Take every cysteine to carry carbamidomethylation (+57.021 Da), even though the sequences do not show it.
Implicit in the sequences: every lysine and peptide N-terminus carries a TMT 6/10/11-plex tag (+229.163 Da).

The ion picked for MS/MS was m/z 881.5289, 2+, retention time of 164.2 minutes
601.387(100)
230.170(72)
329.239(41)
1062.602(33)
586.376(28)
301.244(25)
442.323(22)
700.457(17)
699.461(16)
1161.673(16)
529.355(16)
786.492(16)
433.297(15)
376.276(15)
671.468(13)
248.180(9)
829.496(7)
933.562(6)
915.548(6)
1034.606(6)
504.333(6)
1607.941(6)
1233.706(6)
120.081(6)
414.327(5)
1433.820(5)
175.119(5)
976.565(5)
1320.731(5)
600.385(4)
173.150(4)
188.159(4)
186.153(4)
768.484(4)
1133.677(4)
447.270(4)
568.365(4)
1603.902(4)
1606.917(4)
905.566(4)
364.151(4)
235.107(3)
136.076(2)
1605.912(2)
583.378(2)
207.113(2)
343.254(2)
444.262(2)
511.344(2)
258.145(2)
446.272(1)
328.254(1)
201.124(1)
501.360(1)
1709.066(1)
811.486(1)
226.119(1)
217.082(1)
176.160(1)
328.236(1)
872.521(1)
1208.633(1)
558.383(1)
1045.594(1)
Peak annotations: y1 = 376.276, y2 = 433.297, y3 = 504.333, y4 = 601.387, y5 = 700.457, y6 = 829.496, y7 = 976.565, y10 = 1233.706, y11 = 1320.731, y12 = 1433.820, b1 = 329.239, b2 = 442.323, b3 = 529.355, b4 = 586.376, b5 = 699.461, b6 = 786.492, b7 = 933.562, b8 = 1062.602, b9 = 1161.673, y4-H2O = 583.378, y6-H2O = 811.486, y8-H2O = 1045.594, b3-H2O = 511.344, b4-H2O = 568.365, b6-H2O = 768.484, b7-H2O = 915.548, a1 = 301.244, a2 = 414.327, a3 = 501.360, a4 = 558.383, a5 = 671.468, a7 = 905.566, a8 = 1034.606, a9 = 1133.677, prec-H2O 2+ = 872.521, internal LS = 201.124, internal SF-CO = 207.113, internal PAG = 226.119, internal SF = 235.107, internal LSG = 258.145, internal SFE = 364.151, F immonium = 120.081, whole tag = 230.170
Candidate: VLSGISFEVPAGK
Conf.: secure, 99%
Modified residues: only the fixed ones | Precursor mass error: -0.5 ppm | Intensity explained: 89% | Protein match: Iron-sulfur clusters transporter ABCB7, mitochondrial (ABCB7, O75027) | Protein positions: 487-499 | Observed mass: 1761.043 Da

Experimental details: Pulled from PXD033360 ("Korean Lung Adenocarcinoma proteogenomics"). The sample was prepared from Homo sapiens. Sample details: material: lung tissue; clinical group: never-smoker lung adenocarcinoma without EGFR or ALK alteration; extract: tryptic peptides, high-pH reversed-phase fraction, global proteome; fraction: 21. Enzyme: trypsin. Fragmentation by HCD; spectra measured on Q Exactive.